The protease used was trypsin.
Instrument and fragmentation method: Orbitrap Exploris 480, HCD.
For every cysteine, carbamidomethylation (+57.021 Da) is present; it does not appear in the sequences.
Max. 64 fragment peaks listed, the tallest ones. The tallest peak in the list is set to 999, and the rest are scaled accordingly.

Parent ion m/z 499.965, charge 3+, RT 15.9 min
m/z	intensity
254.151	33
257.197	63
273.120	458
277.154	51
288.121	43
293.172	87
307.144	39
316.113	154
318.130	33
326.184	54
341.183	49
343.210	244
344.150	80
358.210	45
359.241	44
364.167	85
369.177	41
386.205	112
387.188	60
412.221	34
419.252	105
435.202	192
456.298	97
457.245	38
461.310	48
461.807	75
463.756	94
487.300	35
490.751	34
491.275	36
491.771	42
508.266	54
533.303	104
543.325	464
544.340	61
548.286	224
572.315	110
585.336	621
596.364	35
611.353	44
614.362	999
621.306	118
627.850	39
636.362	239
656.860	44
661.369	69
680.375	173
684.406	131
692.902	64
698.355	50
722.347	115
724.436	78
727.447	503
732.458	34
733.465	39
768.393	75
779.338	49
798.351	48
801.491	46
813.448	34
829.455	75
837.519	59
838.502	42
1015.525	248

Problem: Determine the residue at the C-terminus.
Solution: K (lysine).

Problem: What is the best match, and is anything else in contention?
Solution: LIKKPEQILAGCK
Probability: 0.99

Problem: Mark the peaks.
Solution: {"y2": 307.144, "y3": 364.167, "y4": 435.202, "y5": 548.286, "y6": 661.369, "y9": 1015.525, "y9^2": 508.266, "y10^2": 572.315, "y11^2": 636.362, "y12^2": 692.902, "b7": 837.519, "y11-NH3^2": 627.850}

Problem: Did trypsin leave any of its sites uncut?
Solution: The number of missed sites is 1: after K3.